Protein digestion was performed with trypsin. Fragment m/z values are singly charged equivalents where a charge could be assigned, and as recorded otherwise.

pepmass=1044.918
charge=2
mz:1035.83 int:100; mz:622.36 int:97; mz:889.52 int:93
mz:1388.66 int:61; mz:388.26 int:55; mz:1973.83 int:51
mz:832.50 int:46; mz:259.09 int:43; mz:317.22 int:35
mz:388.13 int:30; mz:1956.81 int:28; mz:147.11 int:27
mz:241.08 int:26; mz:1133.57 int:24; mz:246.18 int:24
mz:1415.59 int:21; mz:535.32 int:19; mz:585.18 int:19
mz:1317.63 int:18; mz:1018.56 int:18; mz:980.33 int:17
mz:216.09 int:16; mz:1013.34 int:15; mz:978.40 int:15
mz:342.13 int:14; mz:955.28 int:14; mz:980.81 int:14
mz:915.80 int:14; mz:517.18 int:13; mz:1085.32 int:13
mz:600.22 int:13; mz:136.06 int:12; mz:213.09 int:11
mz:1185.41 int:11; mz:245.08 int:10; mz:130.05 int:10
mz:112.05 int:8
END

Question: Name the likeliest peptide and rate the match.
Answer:
- EDENDAS(ph)DDEGPISFAAVK | 0.99

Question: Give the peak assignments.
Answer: 622.36 (y6+) | 889.52 (y9+) | 1388.66 (y14-H3PO4+) | 388.26 (y4+) | 832.50 (y8+) | 317.22 (y3+) | 147.11 (y1+) | 1133.57 (y11+) | 246.18 (y2+) | 535.32 (y5+) | 585.18 (b5-H2O+) | 1317.63 (y13-H3PO4+) | 1018.56 (y10+) | 245.08 (b2+)

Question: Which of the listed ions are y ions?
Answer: y1, y2, y3, y4, y5, y6, y8, y9, y10 and y11.

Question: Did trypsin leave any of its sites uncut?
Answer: No, none.

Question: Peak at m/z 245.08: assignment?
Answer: The ion b2+ gives the peak at m/z 245.08; it corresponds to the first 2 residues (ED), charge 1+.